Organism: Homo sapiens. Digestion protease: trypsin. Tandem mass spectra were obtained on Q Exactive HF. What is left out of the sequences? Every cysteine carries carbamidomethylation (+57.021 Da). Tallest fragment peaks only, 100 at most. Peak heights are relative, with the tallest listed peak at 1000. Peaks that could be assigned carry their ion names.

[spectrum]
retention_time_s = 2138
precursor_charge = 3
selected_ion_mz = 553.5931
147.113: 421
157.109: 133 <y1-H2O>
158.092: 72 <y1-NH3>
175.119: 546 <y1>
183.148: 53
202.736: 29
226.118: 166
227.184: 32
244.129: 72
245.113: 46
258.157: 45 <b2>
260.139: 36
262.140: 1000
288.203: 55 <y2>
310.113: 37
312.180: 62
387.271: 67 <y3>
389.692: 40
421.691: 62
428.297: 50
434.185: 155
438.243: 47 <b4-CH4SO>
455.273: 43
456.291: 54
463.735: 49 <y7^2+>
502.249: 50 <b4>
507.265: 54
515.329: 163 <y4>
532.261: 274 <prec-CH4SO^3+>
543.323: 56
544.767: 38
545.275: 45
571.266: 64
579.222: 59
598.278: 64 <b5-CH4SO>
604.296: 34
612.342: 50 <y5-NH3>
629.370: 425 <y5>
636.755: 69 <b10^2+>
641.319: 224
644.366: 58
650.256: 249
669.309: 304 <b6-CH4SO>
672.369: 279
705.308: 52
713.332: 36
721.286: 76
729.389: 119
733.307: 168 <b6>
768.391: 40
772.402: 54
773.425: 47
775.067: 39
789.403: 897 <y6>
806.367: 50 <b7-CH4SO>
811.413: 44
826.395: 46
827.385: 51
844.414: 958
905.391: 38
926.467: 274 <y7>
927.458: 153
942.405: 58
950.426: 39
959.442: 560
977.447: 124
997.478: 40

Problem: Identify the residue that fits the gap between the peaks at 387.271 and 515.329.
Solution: The distance between the peaks is 128.058, which fits the residue mass of glutamine (Q), 128.059.

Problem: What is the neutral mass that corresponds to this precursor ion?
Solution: 1657.757 Da, i.e. (m/z − 1.00728) × 3.

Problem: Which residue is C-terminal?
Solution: The residue is arginine (R).

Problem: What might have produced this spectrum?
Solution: RTPM[+15.9949]CAHCNQVIR
ID confidence: 99%

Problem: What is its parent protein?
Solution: PDZ and LIM domain protein 5 (PDLIM5, Q96HC4), residues 416 to 428.

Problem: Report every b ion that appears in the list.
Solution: b2, b4, b6 and b10.

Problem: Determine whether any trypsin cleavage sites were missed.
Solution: n = 1; after R1.

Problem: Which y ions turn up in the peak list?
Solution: y1, y2, y3, y4, y5, y6 and y7.